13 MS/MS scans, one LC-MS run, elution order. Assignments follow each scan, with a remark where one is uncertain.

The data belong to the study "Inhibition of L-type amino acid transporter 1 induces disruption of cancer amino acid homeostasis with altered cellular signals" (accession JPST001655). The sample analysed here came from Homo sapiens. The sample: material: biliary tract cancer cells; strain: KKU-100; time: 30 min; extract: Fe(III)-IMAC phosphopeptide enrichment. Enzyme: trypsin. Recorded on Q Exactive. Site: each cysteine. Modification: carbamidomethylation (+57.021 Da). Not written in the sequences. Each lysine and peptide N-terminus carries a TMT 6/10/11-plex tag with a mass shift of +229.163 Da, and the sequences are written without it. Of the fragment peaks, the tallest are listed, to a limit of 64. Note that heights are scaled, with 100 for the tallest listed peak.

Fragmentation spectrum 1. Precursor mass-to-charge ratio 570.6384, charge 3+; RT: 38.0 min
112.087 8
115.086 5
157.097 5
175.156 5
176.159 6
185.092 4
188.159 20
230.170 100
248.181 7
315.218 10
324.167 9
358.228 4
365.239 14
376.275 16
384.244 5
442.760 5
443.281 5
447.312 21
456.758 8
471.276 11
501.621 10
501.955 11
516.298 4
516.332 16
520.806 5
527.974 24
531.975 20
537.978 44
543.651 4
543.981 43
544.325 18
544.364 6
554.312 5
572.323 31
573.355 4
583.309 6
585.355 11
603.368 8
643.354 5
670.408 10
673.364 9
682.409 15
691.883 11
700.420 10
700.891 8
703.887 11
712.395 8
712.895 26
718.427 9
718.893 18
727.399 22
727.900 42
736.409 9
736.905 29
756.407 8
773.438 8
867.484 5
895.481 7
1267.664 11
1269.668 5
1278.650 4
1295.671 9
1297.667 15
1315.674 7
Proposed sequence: PGSTPSRPSS[Phospho]AK - probable / PGSTPSRPS[Phospho]SAK - outside chance
Too few site-determining ions to place the modification firmly.
Calculated monoisotopic mass: 1708.8915 Da; Bonds covered: 7 of 11; Species: Homo sapiens
Marked peaks for the leading candidate:
- imm(R-NH3), 112.09
- tag ion, 230.17
- y1, 376.28
- b2, 384.24
- a3, 443.28
- y2, 447.31
- b7++, 456.76
- b3, 471.28
- y3-H3PO4, 516.33
- y8-H3PO4++, 520.81
- p-H3PO4+++, 537.98
- a4, 544.33
- b4-H2O, 554.31
- b4, 572.32
- b10-H3PO4++, 583.31
- y4-H3PO4, 603.37
- y11-H3PO4++, 643.35
- y5-H3PO4, 700.42
- b6, 756.41
- b7-NH3, 895.48

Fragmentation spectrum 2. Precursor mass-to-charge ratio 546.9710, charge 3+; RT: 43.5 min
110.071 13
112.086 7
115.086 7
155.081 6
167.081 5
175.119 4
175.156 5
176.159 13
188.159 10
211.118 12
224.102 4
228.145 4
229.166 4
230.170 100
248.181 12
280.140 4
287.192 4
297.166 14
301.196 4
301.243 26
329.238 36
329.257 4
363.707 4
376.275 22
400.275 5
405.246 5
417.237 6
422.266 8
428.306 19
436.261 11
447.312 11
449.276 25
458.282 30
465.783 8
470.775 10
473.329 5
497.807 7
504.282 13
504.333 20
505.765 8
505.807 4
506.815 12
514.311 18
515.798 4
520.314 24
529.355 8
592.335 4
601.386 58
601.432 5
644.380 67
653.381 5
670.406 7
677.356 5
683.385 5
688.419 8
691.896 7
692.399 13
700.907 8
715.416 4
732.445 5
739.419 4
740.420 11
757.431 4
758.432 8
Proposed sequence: VVT[Phospho]N[Deamidated]ARSPGAK - favoured / VVTNARS[Phospho]PGAK selected as M+1 - outside chance
Species: Homo sapiens
Marked peaks for the leading candidate:
- imm(R-NH3), 112.09
- tag ion, 230.17
- y4++, 301.20
- a1, 301.24
- b1, 329.24
- y1, 376.28
- b2, 428.31
- y2, 447.31
- y7-H2O++, 449.28
- y7++, 458.28
- b7-H3PO4++, 470.78
- y3, 504.33
- p-H3PO4+++, 514.31
- y8++, 515.80
- y4, 601.39
- y5-H2O, 670.41
- y5, 688.42

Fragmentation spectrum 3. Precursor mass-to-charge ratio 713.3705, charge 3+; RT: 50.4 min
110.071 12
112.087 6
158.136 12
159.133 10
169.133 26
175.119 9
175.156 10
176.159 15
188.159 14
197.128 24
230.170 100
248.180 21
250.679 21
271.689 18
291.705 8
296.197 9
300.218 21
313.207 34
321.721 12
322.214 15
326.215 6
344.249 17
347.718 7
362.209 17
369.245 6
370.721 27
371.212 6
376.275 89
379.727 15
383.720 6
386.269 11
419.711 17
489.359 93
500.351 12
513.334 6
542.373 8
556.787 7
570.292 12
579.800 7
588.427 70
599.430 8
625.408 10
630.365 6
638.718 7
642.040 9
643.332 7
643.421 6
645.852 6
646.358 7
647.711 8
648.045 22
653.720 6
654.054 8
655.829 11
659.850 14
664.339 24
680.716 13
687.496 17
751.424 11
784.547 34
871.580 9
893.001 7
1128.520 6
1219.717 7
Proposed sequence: RRTNSSSS[Phospho]S[Phospho]PVVLK selected as M+2 - outside chance / RRTNSSS[Phospho]S[Phospho]SPVVLK selected as M+2 - outside chance / RRTNSSS[Phospho]SS[Phospho]PVVLK selected as M+2 - outside chance / RRTNSS[Phospho]SS[Phospho]SPVVLK selected as M+2 - outside chance
Too few site-determining ions to place the modification firmly.
Marked peaks for the leading candidate:
- imm(R-NH3), 112.09
- int(PV-CO), 169.13
- int(PV), 197.13
- tag ion, 230.17
- b2++, 271.69
- int(PVV), 296.20
- b3-H2O++, 313.21
- b3++, 322.21
- y4++, 344.25
- b4-NH3++, 370.72
- y1, 376.28
- b1, 386.27
- y2, 489.36
- b2, 542.37
- y3, 588.43
- b3-H2O, 625.41
- b3, 643.42
- y4, 687.50
- y5, 784.55

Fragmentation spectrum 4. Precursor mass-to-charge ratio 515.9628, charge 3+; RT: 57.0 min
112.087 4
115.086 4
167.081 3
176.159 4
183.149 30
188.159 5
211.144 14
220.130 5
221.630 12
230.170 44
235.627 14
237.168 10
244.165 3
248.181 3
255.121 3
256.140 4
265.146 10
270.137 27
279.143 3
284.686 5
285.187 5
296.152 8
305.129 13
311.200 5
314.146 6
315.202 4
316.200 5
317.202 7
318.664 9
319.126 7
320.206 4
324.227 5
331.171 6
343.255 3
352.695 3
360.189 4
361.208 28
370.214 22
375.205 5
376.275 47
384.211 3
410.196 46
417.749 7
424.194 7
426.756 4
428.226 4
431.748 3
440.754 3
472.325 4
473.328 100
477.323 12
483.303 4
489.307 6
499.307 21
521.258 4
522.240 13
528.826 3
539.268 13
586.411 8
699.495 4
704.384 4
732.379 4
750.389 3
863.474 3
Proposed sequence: SSYLS[Phospho]ILPK - uncertain / SS[Phospho]YLSILPK - outside chance / SSY[Phospho]LSILPK - outside chance
Too few site-determining ions to place the modification firmly.
Species: Homo sapiens
Marked peaks for the leading candidate:
- tag ion, 230.17
- y2++, 237.17
- b1, 317.20
- int(ILP), 324.23
- y1, 376.28
- y2, 473.33
- p-H3PO4+++, 483.30
- y3, 586.41
- y4, 699.50

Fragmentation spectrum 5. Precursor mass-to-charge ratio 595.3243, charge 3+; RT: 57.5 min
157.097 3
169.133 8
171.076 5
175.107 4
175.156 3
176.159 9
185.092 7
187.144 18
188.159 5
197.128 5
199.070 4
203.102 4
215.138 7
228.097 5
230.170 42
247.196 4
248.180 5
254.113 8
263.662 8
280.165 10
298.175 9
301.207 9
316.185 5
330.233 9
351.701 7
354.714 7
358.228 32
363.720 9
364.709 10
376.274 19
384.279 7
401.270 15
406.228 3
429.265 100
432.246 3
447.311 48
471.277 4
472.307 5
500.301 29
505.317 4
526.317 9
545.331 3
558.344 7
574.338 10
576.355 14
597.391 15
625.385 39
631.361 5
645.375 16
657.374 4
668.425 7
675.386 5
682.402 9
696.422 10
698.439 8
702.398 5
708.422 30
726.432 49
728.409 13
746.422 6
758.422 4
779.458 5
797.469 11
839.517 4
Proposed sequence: QAAADRRT[Phospho]VEK selected as M+1 - secure
Calculated monoisotopic mass: 1781.9555 Da; Bonds covered: 5 of 10; Species: Homo sapiens
Marked peaks:
- tag ion, 230.17
- a1, 330.23
- b1, 358.23
- y1, 376.27
- a2, 401.27
- b2, 429.27
- a3, 472.31
- b3, 500.30
- y2, 505.32

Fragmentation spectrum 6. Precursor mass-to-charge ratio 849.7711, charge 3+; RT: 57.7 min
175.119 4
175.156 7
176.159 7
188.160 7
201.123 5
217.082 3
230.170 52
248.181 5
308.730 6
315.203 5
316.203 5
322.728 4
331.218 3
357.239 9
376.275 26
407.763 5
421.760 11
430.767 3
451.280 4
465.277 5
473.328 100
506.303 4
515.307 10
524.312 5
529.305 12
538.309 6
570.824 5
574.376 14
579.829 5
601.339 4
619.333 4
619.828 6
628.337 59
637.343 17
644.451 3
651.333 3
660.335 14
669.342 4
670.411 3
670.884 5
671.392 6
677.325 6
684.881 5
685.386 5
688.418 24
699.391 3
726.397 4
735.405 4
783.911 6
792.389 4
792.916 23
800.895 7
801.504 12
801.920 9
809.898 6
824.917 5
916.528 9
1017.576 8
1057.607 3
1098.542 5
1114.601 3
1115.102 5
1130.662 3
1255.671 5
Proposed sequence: GKS[Phospho]ESQM[Oxidation]DITDINTPK - probable
Calculated monoisotopic mass: 2546.2908 Da; Bonds covered: 9 of 15; Species: Homo sapiens
Marked peaks:
- int(ES), 217.08
- tag ion, 230.17
- b2++, 322.73
- b3-H3PO4++, 357.24
- y1, 376.28
- b4-H3PO4++, 421.76
- b5-H3PO4++, 465.28
- y2, 473.33
- b6-H3PO4++, 529.31
- y3, 574.38
- b2, 644.45
- b8-H3PO4++, 660.34
- y4-H2O, 670.41
- y4-NH3, 671.39
- y4, 688.42
- y5, 801.50
- b11-H3PO4++, 824.92
- y6, 916.53
- y7, 1017.58
- b6-H3PO4, 1057.61
- y8, 1130.66

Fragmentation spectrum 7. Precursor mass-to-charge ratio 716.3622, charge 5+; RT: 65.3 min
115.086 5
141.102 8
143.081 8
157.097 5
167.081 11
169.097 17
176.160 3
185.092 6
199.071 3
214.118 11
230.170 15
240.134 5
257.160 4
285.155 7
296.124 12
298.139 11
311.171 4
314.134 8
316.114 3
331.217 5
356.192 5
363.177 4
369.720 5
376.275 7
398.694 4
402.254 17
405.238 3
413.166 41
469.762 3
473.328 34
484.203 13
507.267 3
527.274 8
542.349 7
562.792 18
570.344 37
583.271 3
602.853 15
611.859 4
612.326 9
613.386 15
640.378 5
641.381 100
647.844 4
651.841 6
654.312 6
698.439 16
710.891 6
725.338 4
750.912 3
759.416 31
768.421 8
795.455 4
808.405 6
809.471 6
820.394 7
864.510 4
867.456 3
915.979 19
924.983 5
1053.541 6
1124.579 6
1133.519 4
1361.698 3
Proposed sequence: TAPAAPAEDAVAAAAAAPSEPSEPSRPS[Phospho]PQPK - probable / TAPAAPAEDAVAAAAAAPSEPSEPS[Phospho]RPSPQPK - outside chance
Too few site-determining ions to place the modification firmly.
Calculated monoisotopic mass: 3576.7867 Da; Bonds covered: 12 of 31; Species: Homo sapiens
Marked peaks for the leading candidate:
- int(AA-CO), 115.09
- int(AP-CO), 141.10
- int(AA), 143.08
- int(PS-CO), 157.10
- int(PS-H2O), 167.08
- int(AP), 169.10
- int(PS), 185.09
- int(AAA), 214.12
- tag ion, 230.17
- int(APA), 240.13
- int(AAAA), 285.16
- int(PSE-H2O), 296.12
- int(PAE), 298.14
- int(APAA), 311.17
- int(PSE), 314.13
- int(AED), 316.11
- b1, 331.22
- y1, 376.28
- b2, 402.25
- int(PAED), 413.17
- y2, 473.33
- int(PAEDA), 484.20
- a4, 542.35
- b4, 570.34
- int(PAEDAV), 583.27
- y9-H3PO4++, 602.85
- a5, 613.39
- b5, 641.38
- y9++, 651.84
- y4, 698.44
- y11-H3PO4++, 710.89
- y12-H3PO4++, 759.42
- y12++, 808.41
- b7, 809.47
- y6-H3PO4, 864.51
- y14-H3PO4++, 867.46
- y15-H3PO4++, 915.98
- b9, 1053.54
- b10, 1124.58

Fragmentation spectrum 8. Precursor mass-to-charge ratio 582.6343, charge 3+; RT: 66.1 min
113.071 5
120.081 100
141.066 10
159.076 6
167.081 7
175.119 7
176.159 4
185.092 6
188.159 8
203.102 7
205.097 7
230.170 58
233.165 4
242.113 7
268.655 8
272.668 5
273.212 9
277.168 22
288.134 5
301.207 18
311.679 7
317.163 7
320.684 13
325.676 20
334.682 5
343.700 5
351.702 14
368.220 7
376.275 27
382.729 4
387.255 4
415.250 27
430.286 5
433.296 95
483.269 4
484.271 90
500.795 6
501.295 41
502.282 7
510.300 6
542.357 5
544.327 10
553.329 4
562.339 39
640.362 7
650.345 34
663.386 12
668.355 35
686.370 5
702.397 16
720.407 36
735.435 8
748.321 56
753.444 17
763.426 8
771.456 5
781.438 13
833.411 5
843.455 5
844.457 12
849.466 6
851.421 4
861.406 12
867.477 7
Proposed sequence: ANS[Phospho]PSLFGTEGK - probable
Calculated monoisotopic mass: 1744.8803 Da; Bonds covered: 8 of 11; Species: Homo sapiens
Marked peaks:
- imm(F), 120.08
- int(GT-H2O), 141.07
- int(GT), 159.08
- int(PS-H2O), 167.08
- int(PS), 185.09
- int(FG), 205.10
- tag ion, 230.17
- y3-H2O++, 272.67
- a1, 273.21
- b1, 301.21
- y5-H2O++, 351.70
- y1, 376.28
- a2, 387.26
- b2, 415.25
- y2, 433.30
- b3-H3PO4, 484.27
- y3-H2O, 544.33
- y3, 562.34
- y4, 663.39
- b5-H3PO4, 668.36
- y5-H2O, 702.40
- y5, 720.41
- b5-H2O, 748.32
- b6-H3PO4, 781.44
- y6-H2O, 849.47
- b6-H2O, 861.41
- y6, 867.48

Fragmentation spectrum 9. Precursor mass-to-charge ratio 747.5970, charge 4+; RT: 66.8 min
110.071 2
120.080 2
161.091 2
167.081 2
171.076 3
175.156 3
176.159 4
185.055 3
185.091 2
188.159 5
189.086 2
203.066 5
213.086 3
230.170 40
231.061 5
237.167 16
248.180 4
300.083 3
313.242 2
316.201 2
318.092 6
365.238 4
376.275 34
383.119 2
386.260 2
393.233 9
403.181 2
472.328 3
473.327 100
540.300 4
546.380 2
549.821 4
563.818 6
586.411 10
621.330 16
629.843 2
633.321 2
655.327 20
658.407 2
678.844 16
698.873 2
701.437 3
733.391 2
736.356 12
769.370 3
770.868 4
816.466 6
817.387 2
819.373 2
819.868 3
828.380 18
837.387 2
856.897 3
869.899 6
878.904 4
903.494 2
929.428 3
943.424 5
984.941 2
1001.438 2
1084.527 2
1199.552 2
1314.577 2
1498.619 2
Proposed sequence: YFDNKDDDS[Phospho]DTETSNDLPK selected as M+1 - favoured / YFDNKDDDSDTET[Phospho]SN[Deamidated]DLPK - outside chance
Species: Homo sapiens
Marked peaks for the leading candidate:
- imm(F), 120.08
- int(TS-CO), 161.09
- int(TS-H2O), 171.08
- int(TS), 189.09
- int(DD-CO), 203.07
- tag ion, 230.17
- int(DD), 231.06
- y2++, 237.17
- a1, 365.24
- y1, 376.28
- b1, 393.23
- y2, 473.33
- b2, 540.30
- b5++, 563.82
- y3, 586.41
- b6++, 621.33
- b3, 655.33
- b7++, 678.84
- y4, 701.44
- b8++, 736.36
- b4, 769.37
- b9-H3PO4++, 770.87
- b10-H3PO4++, 828.38
- b11-H3PO4++, 878.90
- b12-H3PO4++, 943.42

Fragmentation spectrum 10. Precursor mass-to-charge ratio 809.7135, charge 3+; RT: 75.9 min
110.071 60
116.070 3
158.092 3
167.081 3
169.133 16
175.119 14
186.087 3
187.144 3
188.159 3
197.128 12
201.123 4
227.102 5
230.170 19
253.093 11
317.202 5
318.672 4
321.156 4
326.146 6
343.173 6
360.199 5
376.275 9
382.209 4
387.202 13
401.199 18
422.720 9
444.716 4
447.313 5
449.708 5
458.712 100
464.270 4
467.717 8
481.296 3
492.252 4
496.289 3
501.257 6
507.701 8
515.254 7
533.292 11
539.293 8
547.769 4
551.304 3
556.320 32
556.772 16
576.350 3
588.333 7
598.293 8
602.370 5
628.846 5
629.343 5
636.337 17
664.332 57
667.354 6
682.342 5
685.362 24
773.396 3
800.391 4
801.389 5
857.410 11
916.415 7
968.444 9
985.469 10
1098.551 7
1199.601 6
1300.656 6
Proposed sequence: SFS[Phospho]MHDLTTIQGDEPVGQR - secure
Calculated monoisotopic mass: 2426.1140 Da; Bonds covered: 13 of 18; Species: Homo sapiens
Marked peaks:
- imm(H), 110.07
- y1-NH3, 158.09
- int(PV-CO), 169.13
- y1, 175.12
- int(QG), 186.09
- int(PV), 197.13
- int(EP), 227.10
- tag ion, 230.17
- int(HD), 253.09
- b1, 317.20
- y3-NH3, 343.17
- y3, 360.20
- int(PVGQ), 382.21
- b5-H3PO4++, 401.20
- b6-H3PO4++, 458.71
- b2, 464.27
- b6++, 507.70
- b7-H3PO4++, 515.25
- b3-H3PO4, 533.29
- y5-NH3, 539.29
- y5, 556.32
- b4-H3PO4, 664.33
- y6-H2O, 667.35
- y6, 685.36
- y7, 800.39
- b5-H3PO4, 801.39
- y8, 857.41
- b6-H3PO4, 916.42
- y9-NH3, 968.44
- y9, 985.47
- y10, 1098.55
- y11, 1199.60
- y12, 1300.66

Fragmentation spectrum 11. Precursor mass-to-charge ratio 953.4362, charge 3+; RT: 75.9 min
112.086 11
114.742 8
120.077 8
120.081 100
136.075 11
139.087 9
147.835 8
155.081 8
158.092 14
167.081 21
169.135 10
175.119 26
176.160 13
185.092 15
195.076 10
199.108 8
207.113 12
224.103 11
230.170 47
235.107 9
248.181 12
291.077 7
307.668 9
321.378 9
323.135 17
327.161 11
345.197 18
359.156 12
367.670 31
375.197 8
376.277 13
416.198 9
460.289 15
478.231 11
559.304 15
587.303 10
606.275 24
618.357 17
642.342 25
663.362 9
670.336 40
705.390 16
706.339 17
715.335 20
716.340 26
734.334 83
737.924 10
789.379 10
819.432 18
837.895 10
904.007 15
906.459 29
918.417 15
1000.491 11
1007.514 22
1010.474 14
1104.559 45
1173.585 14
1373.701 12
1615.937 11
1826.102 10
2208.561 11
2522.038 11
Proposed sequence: DM[Oxidation]NQPSSSFFSIS[Phospho]PTSNSSATIAR selected as M+1 - probable
Calculated monoisotopic mass: 2856.2840 Da; Bonds covered: 12 of 23; Species: Homo sapiens
Marked peaks:
- imm(R-NH3), 112.09
- imm(F), 120.08
- y1-NH3, 158.09
- int(PS-H2O), 167.08
- y1, 175.12
- int(PS), 185.09
- int(PT), 199.11
- int(SF-CO), 207.11
- tag ion, 230.17
- int(SF), 235.11
- b1, 345.20
- int(PSSS), 359.16
- y4, 460.29
- y12-H3PO4++, 587.30
- b3, 606.28
- y6, 618.36
- b4-CH4SO, 670.34
- y7, 705.39
- a4, 706.34
- b4, 734.33
- y8, 819.43
- y9, 906.46
- b6, 918.42
- y10, 1007.51
- y11, 1104.56
- y12-H3PO4, 1173.59
- y14-H3PO4, 1373.70

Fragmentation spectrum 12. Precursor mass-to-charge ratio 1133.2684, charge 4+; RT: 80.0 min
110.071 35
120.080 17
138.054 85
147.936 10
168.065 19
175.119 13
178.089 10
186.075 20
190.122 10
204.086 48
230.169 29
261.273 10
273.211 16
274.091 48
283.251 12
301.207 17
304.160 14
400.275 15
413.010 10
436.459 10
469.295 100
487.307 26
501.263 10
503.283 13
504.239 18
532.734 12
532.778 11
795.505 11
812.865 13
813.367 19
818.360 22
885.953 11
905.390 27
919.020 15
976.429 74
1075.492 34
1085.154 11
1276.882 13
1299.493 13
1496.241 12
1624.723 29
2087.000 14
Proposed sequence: AVS[Phospho]PPHLDGPPS[Phospho]PRS[Phospho]PVIGSEVFLPNSNHVASGAGEAEER - uncertain / AVSPPHLDGPPS[Phospho]PRS[Phospho]PVIGS[Phospho]EVFLPNSNHVASGAGEAEER - outside chance / AVS[Phospho]PPHLDGPPSPRS[Phospho]PVIGS[Phospho]EVFLPNSNHVASGAGEAEER - outside chance / AVS[Phospho]PPHLDGPPS[Phospho]PRSPVIGS[Phospho]EVFLPNSNHVASGAGEAEER - outside chance
Too few site-determining ions to place the modification firmly.
Marked peaks for the leading candidate:
- imm(H), 110.07
- imm(F), 120.08
- y1, 175.12
- tag ion, 230.17
- a1, 273.21
- b1, 301.21
- y2, 304.16
- b2, 400.28
- b3-H3PO4, 469.30
- y4, 504.24
- y16++, 812.87
- y16++ iso1, 813.37
- y8, 818.36
- y9, 905.39
- y10, 976.43
- y11, 1075.49
- y16, 1624.72

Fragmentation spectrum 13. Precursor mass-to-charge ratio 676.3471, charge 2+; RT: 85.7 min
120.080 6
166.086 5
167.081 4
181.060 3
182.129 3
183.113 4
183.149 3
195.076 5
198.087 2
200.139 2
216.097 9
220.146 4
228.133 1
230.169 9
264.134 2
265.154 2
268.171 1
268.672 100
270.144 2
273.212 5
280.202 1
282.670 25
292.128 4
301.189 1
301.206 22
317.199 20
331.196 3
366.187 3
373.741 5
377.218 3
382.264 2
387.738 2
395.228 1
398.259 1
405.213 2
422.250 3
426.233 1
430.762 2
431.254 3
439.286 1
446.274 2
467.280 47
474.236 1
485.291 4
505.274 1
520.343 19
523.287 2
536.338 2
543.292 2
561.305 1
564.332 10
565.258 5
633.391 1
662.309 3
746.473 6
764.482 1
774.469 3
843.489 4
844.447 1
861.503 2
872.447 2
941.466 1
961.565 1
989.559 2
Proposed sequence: APS[Phospho]PPLSQVF - secure
Calculated monoisotopic mass: 1350.6788 Da; Bonds covered: 7 of 9; Species: Homo sapiens
Marked peaks:
- imm(F), 120.08
- y1, 166.09
- tag ion, 230.17
- y2, 265.15
- a1, 273.21
- b1, 301.21
- int(PPLS), 395.23
- b2, 398.26
- int(PLSQ), 426.23
- b3-H3PO4, 467.28
- int(PPLSQ), 523.29
- b4-H3PO4, 564.33
- b3, 565.26
- b4, 662.31
- b6-H3PO4, 774.47
- a6, 844.45
- b7-H3PO4, 861.50
- b6, 872.45
- b7-H2O, 941.47
- b8-H3PO4, 989.56